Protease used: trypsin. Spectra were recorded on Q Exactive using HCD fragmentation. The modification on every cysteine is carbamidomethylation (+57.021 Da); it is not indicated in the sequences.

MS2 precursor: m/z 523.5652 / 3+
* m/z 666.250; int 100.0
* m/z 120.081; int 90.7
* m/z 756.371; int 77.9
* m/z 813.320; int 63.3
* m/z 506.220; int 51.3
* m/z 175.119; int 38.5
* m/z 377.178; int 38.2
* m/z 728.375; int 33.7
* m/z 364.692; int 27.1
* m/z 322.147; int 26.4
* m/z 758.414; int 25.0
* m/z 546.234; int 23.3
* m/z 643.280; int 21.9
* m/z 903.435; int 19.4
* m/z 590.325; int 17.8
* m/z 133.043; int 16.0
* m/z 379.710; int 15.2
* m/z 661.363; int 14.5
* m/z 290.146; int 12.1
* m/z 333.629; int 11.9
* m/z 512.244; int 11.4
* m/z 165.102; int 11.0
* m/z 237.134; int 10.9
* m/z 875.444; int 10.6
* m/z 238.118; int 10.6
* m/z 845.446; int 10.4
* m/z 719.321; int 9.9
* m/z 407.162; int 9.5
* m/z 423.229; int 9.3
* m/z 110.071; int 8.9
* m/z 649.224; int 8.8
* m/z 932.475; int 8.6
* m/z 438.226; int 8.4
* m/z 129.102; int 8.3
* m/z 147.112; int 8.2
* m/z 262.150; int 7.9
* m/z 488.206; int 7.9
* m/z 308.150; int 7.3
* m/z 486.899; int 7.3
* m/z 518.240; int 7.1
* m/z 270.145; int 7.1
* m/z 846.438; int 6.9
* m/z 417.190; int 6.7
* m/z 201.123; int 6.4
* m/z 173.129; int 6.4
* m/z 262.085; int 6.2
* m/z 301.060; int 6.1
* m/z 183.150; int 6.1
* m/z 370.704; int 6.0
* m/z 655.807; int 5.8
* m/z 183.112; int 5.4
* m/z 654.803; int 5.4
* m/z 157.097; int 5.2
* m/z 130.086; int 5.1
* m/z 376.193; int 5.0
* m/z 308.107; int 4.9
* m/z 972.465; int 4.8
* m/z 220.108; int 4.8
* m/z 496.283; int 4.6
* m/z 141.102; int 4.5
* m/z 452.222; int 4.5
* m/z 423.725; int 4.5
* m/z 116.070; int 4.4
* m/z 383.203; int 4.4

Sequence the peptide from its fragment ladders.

The precursor appears at m/z 523.5652 with charge 3+; its neutral mass is 1567.674 Da.

y series | from C-terminus | start H2O + H+ (19.018):
y1 175.119: +156.101 = R
y2 290.146: +115.027 = D
y3 377.178: +87.032 = S
y4 506.220: +129.042 = E
y5 666.250: +160.030 = C(+57.02)
y6 813.320: +147.070 = F
MH+ minus the last y ion: 755.36 = residues left unassigned

b series, read from the N-terminus, beginning at a proton (1.007):
b? 417.190: +416.183 = residues left unassigned
b? 546.234: +129.044 = E
b? 643.280: +97.046 = P
b? 756.371: +113.091 = L/I
b? 903.435: +147.064 = F

From these steps alone: {416.183}EPLFCESDR. L stands for leucine or isoleucine, which have the same mass.

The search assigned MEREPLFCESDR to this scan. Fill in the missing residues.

- MER: calculated 416.184, observed 416.183
Calculated mass 1567.676 Da; observed 1567.674 Da.

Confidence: almost certain, 99%
Annotated peaks:
666.250 y5
120.081 imm(F)
756.371 b6
813.320 y6
506.220 y4
175.119 y1
377.178 y3
728.375 a6
322.147 b5++
546.234 b4
643.280 b5
903.435 b7
133.043 imm(C(cam))
290.146 y2
333.629 y5++
512.244 EREP internal
875.444 a7
719.321 y11++
407.162 y6++
649.224 y5-NH3
488.206 y4-H2O
518.240 a4
417.190 b3
654.803 y10++
308.107 FC internal
452.222 b7++
383.203 REP internal
Likely also present: LSSPATLNSR/2 at m/z 523.29, with b2 201.123, y2 262.150, y3 376.193, y5 590.325, y6 661.363, y7 758.414, y8 845.446, y9 932.475